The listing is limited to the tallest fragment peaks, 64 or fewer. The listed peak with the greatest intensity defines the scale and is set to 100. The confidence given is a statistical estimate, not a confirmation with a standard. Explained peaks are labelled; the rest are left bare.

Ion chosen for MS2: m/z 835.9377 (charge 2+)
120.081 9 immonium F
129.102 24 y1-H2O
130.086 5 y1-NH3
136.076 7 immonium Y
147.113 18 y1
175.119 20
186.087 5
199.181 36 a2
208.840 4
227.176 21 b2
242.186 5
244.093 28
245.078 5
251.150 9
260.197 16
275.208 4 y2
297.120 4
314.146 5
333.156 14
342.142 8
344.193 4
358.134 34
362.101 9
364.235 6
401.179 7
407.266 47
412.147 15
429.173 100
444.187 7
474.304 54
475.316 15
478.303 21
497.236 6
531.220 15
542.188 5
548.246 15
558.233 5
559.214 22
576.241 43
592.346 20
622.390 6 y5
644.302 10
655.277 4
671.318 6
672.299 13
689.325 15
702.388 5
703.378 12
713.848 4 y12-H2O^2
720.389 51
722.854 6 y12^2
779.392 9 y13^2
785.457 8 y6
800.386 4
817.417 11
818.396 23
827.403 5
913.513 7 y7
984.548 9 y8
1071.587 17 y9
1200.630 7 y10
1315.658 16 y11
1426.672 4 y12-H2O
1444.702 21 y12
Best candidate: ILEDESAQYFSLKK
Confidence: confident
Not ruled out: n/a
Modifications: none | Error: +2.7 ppm | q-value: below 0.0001 | Precursor neutral mass: 1669.861 Da

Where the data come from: Source species: Maribacter sp. MAR_2009_72. Sample conditions: strain: MAR_2009_72 (DSM 29384); material: cells; medium: HaHa_100V with 0.3 g/L casamino acids; treatment: galactose; dose: 2 g/L; time: harvest at OD600 0.25. Digestion enzyme: trypsin. Peptides were fragmented with HCD and the spectra were recorded on Q Exactive HF.